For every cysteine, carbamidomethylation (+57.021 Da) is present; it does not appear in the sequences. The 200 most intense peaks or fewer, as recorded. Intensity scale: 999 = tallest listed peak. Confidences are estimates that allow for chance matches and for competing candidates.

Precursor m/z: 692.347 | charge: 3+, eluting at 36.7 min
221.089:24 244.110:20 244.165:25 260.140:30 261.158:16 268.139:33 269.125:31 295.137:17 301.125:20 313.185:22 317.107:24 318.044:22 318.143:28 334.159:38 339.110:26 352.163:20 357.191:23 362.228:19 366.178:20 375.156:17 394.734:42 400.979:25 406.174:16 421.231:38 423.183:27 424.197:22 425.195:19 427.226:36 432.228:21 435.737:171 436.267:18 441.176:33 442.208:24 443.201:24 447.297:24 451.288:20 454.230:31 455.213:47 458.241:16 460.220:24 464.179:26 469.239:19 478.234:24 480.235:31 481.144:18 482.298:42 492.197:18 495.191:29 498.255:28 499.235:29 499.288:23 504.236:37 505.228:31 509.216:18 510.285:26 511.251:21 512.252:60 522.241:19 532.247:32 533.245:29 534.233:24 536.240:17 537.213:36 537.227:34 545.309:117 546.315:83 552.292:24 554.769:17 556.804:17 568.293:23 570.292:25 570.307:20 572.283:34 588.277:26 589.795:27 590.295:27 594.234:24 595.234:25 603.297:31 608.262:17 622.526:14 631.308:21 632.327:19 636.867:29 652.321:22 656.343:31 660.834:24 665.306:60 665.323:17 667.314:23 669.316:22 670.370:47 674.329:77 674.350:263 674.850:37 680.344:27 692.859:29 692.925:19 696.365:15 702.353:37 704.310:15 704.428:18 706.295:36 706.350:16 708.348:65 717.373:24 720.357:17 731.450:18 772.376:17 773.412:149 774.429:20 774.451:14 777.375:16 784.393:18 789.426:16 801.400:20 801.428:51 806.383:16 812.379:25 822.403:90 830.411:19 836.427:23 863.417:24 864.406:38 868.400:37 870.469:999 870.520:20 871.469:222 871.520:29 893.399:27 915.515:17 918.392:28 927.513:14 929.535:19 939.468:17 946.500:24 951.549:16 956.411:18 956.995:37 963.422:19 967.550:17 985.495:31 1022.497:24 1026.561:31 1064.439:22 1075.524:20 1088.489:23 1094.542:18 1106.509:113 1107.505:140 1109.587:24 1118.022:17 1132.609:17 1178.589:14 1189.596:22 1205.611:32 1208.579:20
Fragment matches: y(4) 545.309; y(5) +E 674.350; y(6) +V 773.412; y(7) +P 870.469; y(7)^2+ 435.737; y(9) +GV 1026.561; b(2) +YG 221.089; b(4) +GQ 406.174; b(5) +M 537.213; b(6) +K 665.306; b(8) +PT 863.417; b(10) +WG 1106.509; b(11)^2+ +V 603.297; b(15)^2+ 830.411; y(5)-H2O 656.343; y(7)-NH3^2+ 427.226; b(10)-H2O 1088.489; a(5) 509.216; WG internal 244.110; PTWG internal 442.208; PVEE internal 455.213; MKPT internal 458.241; y(4) M+1 546.315; y(7) M+1 871.469; b(10) M+1 1107.505
Candidate: YGGQMKPTWGVPVEEIQR [0.99]
Modified residues: none | Elemental formula: C93H143N25O27S | Share of listed intensity explained: 45% | Backbone bonds with an ion: 12 of 17 | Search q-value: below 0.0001 | Source protein: Fructose-1,6-bisphosphate aldolase (fbaA, Q578Z2) | Location: 248-265 | Stretches of unproven order: Y1-G2, G3-Q4, P7-T8, I16-R18

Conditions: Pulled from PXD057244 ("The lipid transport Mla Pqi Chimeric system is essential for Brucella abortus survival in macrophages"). The sample comes from Brucella abortus. Sample details: material: cell lysate; extract: Strep-tag affinity pull-down of MpcA (MagStrep XT beads). Protein digestion was performed with trypsin. The data come from timsTOF Pro.